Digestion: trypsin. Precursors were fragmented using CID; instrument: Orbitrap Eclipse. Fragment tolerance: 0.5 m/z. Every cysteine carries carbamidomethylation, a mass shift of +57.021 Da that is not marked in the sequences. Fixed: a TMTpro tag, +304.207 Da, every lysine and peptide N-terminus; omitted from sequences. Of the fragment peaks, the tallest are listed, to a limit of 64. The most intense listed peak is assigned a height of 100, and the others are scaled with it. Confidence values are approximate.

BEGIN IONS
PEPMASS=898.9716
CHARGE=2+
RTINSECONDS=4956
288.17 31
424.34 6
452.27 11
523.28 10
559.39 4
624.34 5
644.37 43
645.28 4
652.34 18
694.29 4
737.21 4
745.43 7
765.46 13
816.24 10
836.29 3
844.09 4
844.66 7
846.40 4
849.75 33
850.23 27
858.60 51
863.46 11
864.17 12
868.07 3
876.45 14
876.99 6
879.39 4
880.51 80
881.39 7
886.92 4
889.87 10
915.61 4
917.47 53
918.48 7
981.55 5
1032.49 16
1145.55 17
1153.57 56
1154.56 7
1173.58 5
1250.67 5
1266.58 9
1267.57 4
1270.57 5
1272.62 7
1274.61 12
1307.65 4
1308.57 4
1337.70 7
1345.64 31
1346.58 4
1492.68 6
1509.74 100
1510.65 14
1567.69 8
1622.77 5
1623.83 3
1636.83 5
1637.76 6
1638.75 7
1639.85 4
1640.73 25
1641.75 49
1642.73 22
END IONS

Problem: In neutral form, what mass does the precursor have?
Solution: By the relation M = (m/z − 1.00728) × 2, M is 1795.929 Da.

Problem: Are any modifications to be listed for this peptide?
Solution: No, none.

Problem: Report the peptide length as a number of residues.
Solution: 14 residues long.

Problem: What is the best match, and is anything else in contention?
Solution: FAEIDTGDLAGDLR 99%

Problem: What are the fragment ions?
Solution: y2 (288.17), a1 (424.34), b1 (452.27), b2 (523.28), a3 (624.34), y6 (644.37), y6 M+1 (645.28), b3 (652.34), b4 (765.46), y8 (816.24), b5-NH3 (863.46), b5 (880.51), b5 M+1 (881.39), precursor-H2O^2+ (889.87), y9 (917.47), y9 M+1 (918.48), b6 (981.55), y10 (1032.49), y11 (1145.55), b8 (1153.57), b8 M+1 (1154.56), b9 (1266.58), b9 M+1 (1267.57), y12 (1274.61), b10 (1337.70), y13 (1345.64), y13 M+1 (1346.58), b12-NH3 (1492.68), b12 (1509.74), b12 M+1 (1510.65), b13 (1622.77), b13 M+1 (1623.83)